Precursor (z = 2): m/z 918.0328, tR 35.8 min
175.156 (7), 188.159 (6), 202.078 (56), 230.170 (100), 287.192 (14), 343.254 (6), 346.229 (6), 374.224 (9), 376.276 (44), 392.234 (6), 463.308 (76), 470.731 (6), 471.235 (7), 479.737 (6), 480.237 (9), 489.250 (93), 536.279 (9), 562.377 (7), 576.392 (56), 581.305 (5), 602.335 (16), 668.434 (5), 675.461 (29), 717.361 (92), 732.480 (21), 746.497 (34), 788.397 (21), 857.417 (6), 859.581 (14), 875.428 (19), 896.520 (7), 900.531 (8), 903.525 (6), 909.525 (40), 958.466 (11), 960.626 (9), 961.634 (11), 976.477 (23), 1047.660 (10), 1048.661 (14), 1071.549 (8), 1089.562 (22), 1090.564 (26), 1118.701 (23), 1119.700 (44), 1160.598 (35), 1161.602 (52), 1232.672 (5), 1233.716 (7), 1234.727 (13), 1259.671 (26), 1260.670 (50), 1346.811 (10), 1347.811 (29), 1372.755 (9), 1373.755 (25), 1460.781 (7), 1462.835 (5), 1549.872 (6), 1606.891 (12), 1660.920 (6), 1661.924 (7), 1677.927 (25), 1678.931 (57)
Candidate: (tmt)-GSDLDASTLAVISK(tmt)
How sure: confident, 99%
Close rivals: none close
Matched intensity: 62%
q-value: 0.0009
From protein: ATP synthase subunit alpha (atpA, A0A5R9PUY3)
Order taken from the database: none
Assignments:
230.170 → tag ion
287.192 → b1
346.229 → a2
374.224 → b2
376.276 → y1
463.308 → y2
489.250 → b3
576.392 → y3
602.335 → b4
675.461 → y4
717.361 → b5
746.497 → y5
788.397 → b6
857.417 → b7-H2O
859.581 → y6
875.428 → b7
909.525 → p-NH3 2+
958.466 → b8-H2O
960.626 → y7
976.477 → b8
1047.660 → y8
1071.549 → b9-H2O
1089.562 → b9
1090.564 → b9 iso1
1118.701 → y9
1160.598 → b10
1233.716 → y10
1259.671 → b11
1346.811 → y11
1372.755 → b12

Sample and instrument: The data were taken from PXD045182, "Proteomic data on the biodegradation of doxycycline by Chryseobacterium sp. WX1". The material is from Chryseobacterium sp. P567. The sample: strain: WX1; material: cells; time: 24 h; medium: doxycycline degradation medium. Proteolysis: trypsin. The peptide ions were fragmented by HCD; the mass spectrometer was Orbitrap Exploris 480.